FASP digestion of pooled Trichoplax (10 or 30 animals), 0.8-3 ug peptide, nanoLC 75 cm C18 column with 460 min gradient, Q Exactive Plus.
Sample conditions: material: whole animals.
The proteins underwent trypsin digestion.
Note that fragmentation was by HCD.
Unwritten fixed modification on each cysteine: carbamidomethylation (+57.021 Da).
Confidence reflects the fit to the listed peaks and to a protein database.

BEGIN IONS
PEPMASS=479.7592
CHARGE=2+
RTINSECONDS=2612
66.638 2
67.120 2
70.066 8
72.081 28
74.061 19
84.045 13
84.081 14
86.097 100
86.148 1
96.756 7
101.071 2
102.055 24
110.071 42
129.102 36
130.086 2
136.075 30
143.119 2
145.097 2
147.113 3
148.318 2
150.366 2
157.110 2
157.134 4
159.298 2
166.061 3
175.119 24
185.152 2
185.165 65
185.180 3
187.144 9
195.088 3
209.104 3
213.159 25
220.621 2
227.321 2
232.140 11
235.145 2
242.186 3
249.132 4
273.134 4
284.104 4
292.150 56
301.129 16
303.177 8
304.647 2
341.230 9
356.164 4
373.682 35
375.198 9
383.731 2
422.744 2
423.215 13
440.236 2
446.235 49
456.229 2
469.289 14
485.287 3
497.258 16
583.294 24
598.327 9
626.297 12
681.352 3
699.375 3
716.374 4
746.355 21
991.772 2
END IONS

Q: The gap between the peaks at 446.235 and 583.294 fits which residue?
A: It works out to 137.059, which fits histidine (H) (residue mass 137.059).

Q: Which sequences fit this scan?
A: LVYHAAER
Probability: 99%

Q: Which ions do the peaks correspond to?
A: 72.08: imm V; 84.05: imm E-H2O; 86.10: imm L/I; 102.06: imm E; 110.07: imm H; 136.08: imm Y; 157.11: y1-H2O; 175.12: y1; 185.17: a2; 209.10: int HA; 213.16: b2; 273.13: int YH-CO; 292.15: y5^2+; 301.13: int YH; 373.68: y6^2+; 375.20: y3; 423.22: y7^2+; 446.24: y4; 583.29: y5; 746.36: y6

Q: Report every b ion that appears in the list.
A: b2.

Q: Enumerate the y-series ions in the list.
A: y1, y3, y4, y5, y6 and y7.

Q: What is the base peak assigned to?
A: You are looking at imm L/I at m/z 86.097, which corresponds to the immonium ion of leucine or isoleucine.